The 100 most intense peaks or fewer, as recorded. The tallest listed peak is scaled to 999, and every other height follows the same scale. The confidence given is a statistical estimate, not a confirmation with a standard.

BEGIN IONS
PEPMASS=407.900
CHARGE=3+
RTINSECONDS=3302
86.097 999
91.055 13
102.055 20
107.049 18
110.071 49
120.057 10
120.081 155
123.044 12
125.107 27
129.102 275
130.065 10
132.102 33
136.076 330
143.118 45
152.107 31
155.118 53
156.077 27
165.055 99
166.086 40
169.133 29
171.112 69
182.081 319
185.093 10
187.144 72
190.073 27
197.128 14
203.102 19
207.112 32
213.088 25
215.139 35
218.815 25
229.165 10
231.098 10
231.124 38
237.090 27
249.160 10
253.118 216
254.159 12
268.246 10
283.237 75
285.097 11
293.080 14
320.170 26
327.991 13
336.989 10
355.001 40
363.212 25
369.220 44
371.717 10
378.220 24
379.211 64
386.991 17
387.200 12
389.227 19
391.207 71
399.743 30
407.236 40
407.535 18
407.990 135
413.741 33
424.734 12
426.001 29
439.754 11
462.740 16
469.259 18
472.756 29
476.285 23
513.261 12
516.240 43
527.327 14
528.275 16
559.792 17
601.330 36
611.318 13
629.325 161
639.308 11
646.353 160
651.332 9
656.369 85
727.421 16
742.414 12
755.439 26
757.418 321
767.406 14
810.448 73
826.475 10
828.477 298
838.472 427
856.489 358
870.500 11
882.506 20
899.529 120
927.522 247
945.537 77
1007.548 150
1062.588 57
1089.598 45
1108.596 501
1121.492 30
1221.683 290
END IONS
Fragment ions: y(1) (182.081), y(2) (253.118), y(7)^2+ (439.754), y(8) (1007.548), y(9) (1108.596), b(2) (215.139), b(5) (629.325), b(6) (742.414), b(7) (870.500), b(2)-H2O (197.128), b(5)-H2O (611.318), b(8)-H2O^2+ (476.285), a(2) (187.144), a(5) (601.330), prec (1221.683), internal-TER (387.200), internal-TERE (516.240), internal-RELK (527.327), internal-EREL (528.275), Imm-L/I (86.097), Imm-E (102.055), Imm-Y (136.076)
ID: LTERELKVAY - 0.99
PTMs: none | Molecular formula: C55H92N14O17 | Theoretical neutral mass: 1220.6765 Da | Matched intensity: 42% | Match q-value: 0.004 | Observed mass: 1220.678 Da

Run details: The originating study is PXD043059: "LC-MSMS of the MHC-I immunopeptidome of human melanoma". The specimen is from Homo sapiens. Sample conditions: extract: MHC class I immunoprecipitated peptides. The peptides went into the measurement without being digested by a protease. Instrument of acquisition: orbitrap.